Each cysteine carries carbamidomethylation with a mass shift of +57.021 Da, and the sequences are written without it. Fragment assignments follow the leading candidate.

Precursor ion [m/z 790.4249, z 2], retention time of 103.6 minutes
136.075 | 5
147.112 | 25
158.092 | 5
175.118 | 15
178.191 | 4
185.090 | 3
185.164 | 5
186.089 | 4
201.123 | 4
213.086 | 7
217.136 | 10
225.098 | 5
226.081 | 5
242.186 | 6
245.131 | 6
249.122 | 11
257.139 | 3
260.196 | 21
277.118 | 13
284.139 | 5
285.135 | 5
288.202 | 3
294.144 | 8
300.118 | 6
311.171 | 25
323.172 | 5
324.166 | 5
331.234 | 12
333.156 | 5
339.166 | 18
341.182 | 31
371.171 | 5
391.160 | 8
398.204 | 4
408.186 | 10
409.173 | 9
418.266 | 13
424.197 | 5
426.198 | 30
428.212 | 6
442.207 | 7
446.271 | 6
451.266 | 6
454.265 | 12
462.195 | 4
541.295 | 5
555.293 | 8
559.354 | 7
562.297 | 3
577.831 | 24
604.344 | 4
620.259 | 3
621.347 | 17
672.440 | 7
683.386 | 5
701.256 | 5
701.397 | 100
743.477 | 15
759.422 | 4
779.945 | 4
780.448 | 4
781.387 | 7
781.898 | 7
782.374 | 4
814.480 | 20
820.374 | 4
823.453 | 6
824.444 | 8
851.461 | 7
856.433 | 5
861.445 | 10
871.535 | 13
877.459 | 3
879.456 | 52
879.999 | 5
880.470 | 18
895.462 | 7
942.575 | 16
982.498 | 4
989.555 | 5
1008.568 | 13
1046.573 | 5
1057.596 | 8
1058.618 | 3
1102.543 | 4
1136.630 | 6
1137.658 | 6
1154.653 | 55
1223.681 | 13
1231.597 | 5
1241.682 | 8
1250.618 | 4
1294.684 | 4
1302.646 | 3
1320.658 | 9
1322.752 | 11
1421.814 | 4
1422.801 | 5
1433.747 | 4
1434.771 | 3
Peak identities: y1 at 147.112; y2 at 260.196; y3 at 331.234; y4 at 418.266; y5 at 604.344; y6 at 701.397; y7 at 814.480; y8 at 942.575; y9 at 1057.596; y10 at 1154.653; y10++ at 577.831; y11 at 1241.682; y11++ at 621.347; b2 at 226.081; b3 at 339.166; b4 at 426.198; b8 at 879.456; b12 at 1320.658; b13 at 1433.747; y2-H2O at 242.186; y6-H2O at 683.386; y11-H2O at 1223.681; b4-H2O at 408.186; b4-NH3 at 409.173; b8-H2O at 861.445; b12-H2O at 1302.646; a3 at 311.171; a4 at 398.204; a8 at 851.461; internal-SP at 185.090; internal-IS at 201.123; internal-PD at 213.086; internal-PW at 284.139; internal-SPD at 300.118; internal-PDK at 341.182; internal-PWS at 371.171; internal-SPDK at 428.212; internal-PWSA at 442.207; internal-PDKI at 454.265; internal-PWSAL at 555.293
Likeliest peptide: [Gln->pyro-Glu]-QNISPDKIPWSALK, 0.99
Chemical formula: C73H114N18O21 | Theoretical neutral mass: 1578.8406 Da | Matched intensity: 63% | Bonds covered: 12 of 13 | Species: Homo sapiens | Precursor neutral mass: 1578.835 Da | Residues the ladder does not order: Q1-N2

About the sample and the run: The sample analysed here came from Homo sapiens. Recorded for this sample: material: retinal pigment epithelium, organelle-enriched fraction; clinical group: early AMD (Minnesota Grading System stage 2). Peptides were produced with trypsin as the protease. MS instrument: Orbitrap Fusion Lumos.